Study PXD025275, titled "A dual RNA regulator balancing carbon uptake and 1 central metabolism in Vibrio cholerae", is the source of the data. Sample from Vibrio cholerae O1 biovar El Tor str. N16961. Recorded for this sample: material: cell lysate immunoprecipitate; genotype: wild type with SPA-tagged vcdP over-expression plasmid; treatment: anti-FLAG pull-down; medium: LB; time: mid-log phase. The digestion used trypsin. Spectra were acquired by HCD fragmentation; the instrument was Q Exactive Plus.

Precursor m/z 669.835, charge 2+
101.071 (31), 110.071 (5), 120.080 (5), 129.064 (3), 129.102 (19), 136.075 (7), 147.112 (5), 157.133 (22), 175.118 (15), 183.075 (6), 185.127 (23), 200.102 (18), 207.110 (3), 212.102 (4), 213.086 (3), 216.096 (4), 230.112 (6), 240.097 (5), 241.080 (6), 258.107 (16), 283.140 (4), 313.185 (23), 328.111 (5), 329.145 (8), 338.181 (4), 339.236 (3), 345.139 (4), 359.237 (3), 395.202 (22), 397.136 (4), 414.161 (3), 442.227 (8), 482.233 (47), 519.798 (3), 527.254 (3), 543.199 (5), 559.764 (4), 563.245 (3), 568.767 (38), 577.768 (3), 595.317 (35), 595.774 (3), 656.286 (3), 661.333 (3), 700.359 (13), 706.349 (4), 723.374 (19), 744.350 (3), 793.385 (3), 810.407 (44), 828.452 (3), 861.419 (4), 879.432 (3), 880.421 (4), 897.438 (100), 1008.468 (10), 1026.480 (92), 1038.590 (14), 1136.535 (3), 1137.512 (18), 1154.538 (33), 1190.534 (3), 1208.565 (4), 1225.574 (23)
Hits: {"IAQESSQLSGYR": "99%"}
Calculated monoisotopic mass: 1337.6575 Da; Neutral mass: 1337.655 Da
Fragment annotation: 101.071 Imm-Q, 136.075 Imm-Y, 157.133 a2, 175.118 y1, 185.127 b2, 200.102 AQ internal, 216.096 SQ internal, 230.112 QE-CO internal, 240.097 QE-H2O internal, 258.107 QE internal, 313.185 b3, 329.145 AQE internal, 338.181 y2, 345.139 QES internal, 395.202 y3, 442.227 b4, 482.233 y4, 568.767 y10-H2O 2+, 577.768 y10 2+, 595.317 y5, 706.349 y6-NH3, 723.374 y6, 744.350 b7, 793.385 y7-NH3, 810.407 y7, 879.432 y8-H2O, 897.438 y8, 1008.468 y9-H2O, 1026.480 y9, 1136.535 y10-H2O, 1137.512 y10-NH3, 1154.538 y10, 1225.574 y11